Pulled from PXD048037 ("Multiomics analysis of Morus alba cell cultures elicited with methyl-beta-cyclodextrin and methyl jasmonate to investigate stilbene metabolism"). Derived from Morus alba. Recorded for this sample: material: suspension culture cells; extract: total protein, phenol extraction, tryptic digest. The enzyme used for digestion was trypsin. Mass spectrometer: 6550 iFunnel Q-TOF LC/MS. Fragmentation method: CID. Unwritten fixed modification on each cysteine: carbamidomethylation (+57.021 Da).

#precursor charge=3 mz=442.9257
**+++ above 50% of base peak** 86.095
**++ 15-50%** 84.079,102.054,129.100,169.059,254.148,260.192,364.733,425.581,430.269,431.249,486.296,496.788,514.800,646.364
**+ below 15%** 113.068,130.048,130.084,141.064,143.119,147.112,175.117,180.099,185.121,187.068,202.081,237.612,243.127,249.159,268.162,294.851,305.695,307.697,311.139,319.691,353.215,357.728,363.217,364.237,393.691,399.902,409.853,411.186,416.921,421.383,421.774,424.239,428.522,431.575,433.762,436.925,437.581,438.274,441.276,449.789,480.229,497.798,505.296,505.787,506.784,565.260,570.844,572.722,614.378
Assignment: EGLEK(carb)LKPELK
Match probability: 90%
Calculated monoisotopic mass: 1325.7555 Da; Mass error: -0.1 ppm; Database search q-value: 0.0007; Protein: Malate dehydrogenase (L484_018688, W9S9W9); Residues: 326-336; Precursor neutral mass: 1325.755 Da; Stretches of unproven order: E1-G2, L3-E4, P8-E9
Interpreted peaks:
86.095 → imm L/I
102.054 → a1
129.100 → y1-18
130.084 → y1-17
147.112 → y1
169.059 → b2-18
187.068 → b2
260.192 → y2
307.697 → y5(2+)
364.237 → y6(2+)
411.186 → b4-18
436.925 → parent-18(3+)
441.276 → y7-17(2+)
449.789 → y7(2+)
486.296 → y4
505.296 → y8-18(2+)
505.787 → y8-17(2+)
570.844 → y9(2+)
614.378 → y5